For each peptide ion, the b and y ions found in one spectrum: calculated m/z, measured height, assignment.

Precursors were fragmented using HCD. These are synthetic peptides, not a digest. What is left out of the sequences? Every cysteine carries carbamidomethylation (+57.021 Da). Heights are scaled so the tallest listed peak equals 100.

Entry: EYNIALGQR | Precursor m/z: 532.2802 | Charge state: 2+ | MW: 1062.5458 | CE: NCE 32
175.12 10 = y1
237.15 1 = y4++
293.11 10 = b2
303.18 2 = y2
360.20 32 = y3
407.16 13 = b3
473.28 40 = y4
520.24 1 = b4
544.32 100 = y5
591.28 1 = b5
657.40 21 = y6
704.36 1 = b6
771.45 34 = y7
934.51 1 = y8
END

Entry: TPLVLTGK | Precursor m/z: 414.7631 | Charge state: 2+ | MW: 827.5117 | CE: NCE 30
147.11 19 = y1
199.11 16 = b2
204.13 10 = y2
305.18 14 = y3
312.19 6 = b3
364.24 100 = y7++
418.27 18 = y4
517.33 30 = y5
625.39 4 = b6
630.42 40 = y6
727.47 12 = y7
END

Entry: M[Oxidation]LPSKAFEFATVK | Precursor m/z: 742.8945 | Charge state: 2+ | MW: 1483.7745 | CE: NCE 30
147.11 31 = y1
246.18 11 = y2
261.13 24 = b2
347.23 6 = y3
564.31 9 = y10++
565.33 7 = y5
612.83 100 = y11++
620.31 7 = b11++
694.38 20 = y6
841.45 20 = y7
912.48 18 = y8
920.45 6 = b8
1040.58 7 = y9
1127.61 11 = y10
1138.56 6 = b10
1224.66 63 = y11
1338.68 7 = b12
END

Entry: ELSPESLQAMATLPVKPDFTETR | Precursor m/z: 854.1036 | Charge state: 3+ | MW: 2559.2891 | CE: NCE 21
243.13 26 = b2
276.17 3 = y2
330.17 22 = b3
427.22 2 = b4
433.21 1 = y7++
497.25 3 = y8++
556.26 2 = b5
595.31 21 = y10++
643.29 2 = b6
651.86 6 = y11++
653.33 1 = y5
702.38 5 = y12++
737.90 11 = y13++
756.38 2 = b7
803.42 16 = y14++
838.94 31 = y15++
865.41 7 = y7
884.44 1 = b8
902.97 46 = y16++
959.51 26 = y17++
1003.02 37 = y18++
1067.55 11 = y19++
1116.07 100 = y20++
1143.07 1 = b21++
1159.59 56 = y21++
1189.62 5 = y10
END

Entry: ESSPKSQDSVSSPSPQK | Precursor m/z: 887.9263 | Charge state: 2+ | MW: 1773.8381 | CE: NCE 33
147.11 5 = y1
275.17 4 = y2
304.11 1 = b3
372.22 65 = y3
459.26 7 = y4
529.26 2 = b5
556.31 41 = y5
616.29 6 = b6
643.34 21 = y6
687.85 10 = y13++
730.37 29 = y7
736.37 100 = y14++
744.35 4 = b7
779.89 32 = y15++
823.41 12 = y16++
829.44 13 = y8
859.38 8 = b8
916.47 32 = y9
1031.50 22 = y10
1045.48 5 = b10
1159.56 16 = y11
1219.54 8 = b12
1246.59 44 = y12
1374.69 6 = y13
1403.63 5 = b14
1471.74 5 = y14
END